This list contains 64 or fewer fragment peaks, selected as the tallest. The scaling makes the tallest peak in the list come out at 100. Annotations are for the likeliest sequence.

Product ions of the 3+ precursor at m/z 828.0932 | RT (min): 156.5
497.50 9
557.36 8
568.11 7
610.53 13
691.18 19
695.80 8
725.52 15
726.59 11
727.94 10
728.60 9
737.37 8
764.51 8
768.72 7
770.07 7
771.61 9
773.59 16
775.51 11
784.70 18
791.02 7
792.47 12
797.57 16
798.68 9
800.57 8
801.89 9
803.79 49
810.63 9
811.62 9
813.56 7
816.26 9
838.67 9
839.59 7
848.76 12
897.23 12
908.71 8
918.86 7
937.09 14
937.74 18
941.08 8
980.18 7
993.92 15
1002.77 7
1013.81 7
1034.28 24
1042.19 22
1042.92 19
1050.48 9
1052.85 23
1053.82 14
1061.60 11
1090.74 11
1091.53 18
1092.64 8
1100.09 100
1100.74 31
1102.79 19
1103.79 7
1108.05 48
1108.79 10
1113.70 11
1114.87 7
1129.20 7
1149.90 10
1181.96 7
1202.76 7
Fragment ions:
mz,ion
497.50,y4
610.53,y5
725.52,y6
838.67,y7
937.74,y8
1052.85,y9
691.18,y12^2
848.76,y15^2
1013.81,y18^2
1042.19,y19^2
1102.79,b10
773.59,b14^2
937.09,b17^2
993.92,b18^2
1050.48,b19^2
1108.05,b20^2
764.51,b14-18^2
1053.82,y9 iso1
1103.79,b10 iso1
Candidates:
* (cam)-NIDGSKDISDVTKDVIDILDHL (60%)
Neutral mass: 2481.258 Da

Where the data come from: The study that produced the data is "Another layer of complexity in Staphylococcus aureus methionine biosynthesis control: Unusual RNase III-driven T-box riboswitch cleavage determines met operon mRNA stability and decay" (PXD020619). The sample derives from Staphylococcus aureus subsp. aureus str. Newman. The sample: strain: Newman; material: cells; medium: chemically defined medium without methionine; treatment: methionine addition after methionine deprivation; dose: 10 mM methionine; time: 60 min after methionine addition; method: Orbitrap Elite, label-free. Digestion: trypsin. Precursors were fragmented using CID. Fragment m/z values are accurate only to about 0.5.